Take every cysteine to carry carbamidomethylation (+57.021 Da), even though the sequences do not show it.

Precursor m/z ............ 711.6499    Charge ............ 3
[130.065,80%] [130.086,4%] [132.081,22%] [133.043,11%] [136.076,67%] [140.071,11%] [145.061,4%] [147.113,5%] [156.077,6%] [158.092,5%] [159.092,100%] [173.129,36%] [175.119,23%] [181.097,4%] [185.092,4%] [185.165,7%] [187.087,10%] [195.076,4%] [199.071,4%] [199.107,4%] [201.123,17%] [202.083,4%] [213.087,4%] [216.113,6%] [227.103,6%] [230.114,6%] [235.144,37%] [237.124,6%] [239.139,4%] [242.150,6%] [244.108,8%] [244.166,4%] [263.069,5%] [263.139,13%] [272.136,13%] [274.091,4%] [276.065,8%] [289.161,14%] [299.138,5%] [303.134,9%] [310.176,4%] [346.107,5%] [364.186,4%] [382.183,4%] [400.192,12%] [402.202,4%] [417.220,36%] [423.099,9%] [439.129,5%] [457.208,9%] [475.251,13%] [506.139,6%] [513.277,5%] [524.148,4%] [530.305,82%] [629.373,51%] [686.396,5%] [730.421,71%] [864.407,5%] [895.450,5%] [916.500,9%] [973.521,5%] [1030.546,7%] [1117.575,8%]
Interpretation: VYCDM[Oxidation]TTESGGWTVIQNR - 99%
Mass error: -1.1 ppm
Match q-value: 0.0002
Organism: Equus caballus
Fragment assignments: imm W 159.092, y4 530.305, y6 730.421, imm Y 136.076, y5 629.373, a2 235.144, internal-TV-CO 173.129, y3 417.220, y1 175.119, internal-TV 201.123, y2 289.161, b2 263.139, y2-NH3 272.136, y3-NH3 400.192, imm C(cam) 133.043, internal-CDM[Oxidation] 423.099, y7 916.500, y10 1117.575, internal-CD 276.065, internal-GW 244.108, y9 1030.546, internal-IQ 242.150, internal-GW-CO 216.113, y4-NH3 513.277, y1-NH3 158.092, internal-YCD 439.129, y8 973.521, internal-DM[Oxidation] 263.069, internal-SG 145.061, internal-CDM[Oxidation]T 524.148, internal-SGG 202.083

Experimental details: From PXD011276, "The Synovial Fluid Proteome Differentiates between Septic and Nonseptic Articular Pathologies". The material is from Equus caballus. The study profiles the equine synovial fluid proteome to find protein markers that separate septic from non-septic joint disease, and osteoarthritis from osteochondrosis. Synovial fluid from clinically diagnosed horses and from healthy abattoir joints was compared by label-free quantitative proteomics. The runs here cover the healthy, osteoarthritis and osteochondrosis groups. Recorded for this sample: material: synovial fluid; health: osteoarthritis; extract: ProteoMiner low-abundance protein enrichment, on-bead tryptic digest. The proteins were cleaved with trypsin. The peptides were measured on Q Exactive.